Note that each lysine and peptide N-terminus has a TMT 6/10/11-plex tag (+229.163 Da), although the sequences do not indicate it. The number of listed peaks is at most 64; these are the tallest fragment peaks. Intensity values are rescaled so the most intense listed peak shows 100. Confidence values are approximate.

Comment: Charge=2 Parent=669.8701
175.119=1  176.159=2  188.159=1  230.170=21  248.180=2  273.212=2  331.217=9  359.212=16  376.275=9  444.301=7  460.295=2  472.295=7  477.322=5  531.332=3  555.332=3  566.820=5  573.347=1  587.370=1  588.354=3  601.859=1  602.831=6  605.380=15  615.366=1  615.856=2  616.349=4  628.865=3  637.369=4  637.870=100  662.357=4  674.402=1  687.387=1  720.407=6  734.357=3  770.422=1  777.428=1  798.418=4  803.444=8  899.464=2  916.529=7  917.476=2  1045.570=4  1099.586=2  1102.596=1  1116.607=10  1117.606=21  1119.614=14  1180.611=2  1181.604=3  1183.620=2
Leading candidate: ELM(ox)DQTK
Match confidence: tentative
Could also be: EIM(ox)DQTK (tentative)
Observed mass: 1337.726 Da
Fragment ions under the best match: tag ion 230.17, a1 331.22, b1 359.21, y1 376.28, a2 444.30, y2-NH3 460.30, b2 472.30, y2 477.32, b3-CH4SO 555.33, y3-H2O 587.37, y3-NH3 588.35, y3 605.38, prec-CH4SO++ 637.87, y4 720.41, b4 734.36, b5-CH4SO 798.42, y5-CH4SO 803.44, b6-CH4SO 899.46, y6-CH4SO 916.53

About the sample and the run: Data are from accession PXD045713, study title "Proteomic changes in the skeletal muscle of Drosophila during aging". Material from Drosophila melanogaster was analysed. Conditions of this sample: run type: fraction series; strain: w1118; material: thorax (skeletal muscle), male; mixed conditions: age 1 week and 8 weeks; fraction: 4. Protease used: trypsin. The mass spectrometer used was Orbitrap Fusion, with HCD as the fragmentation method.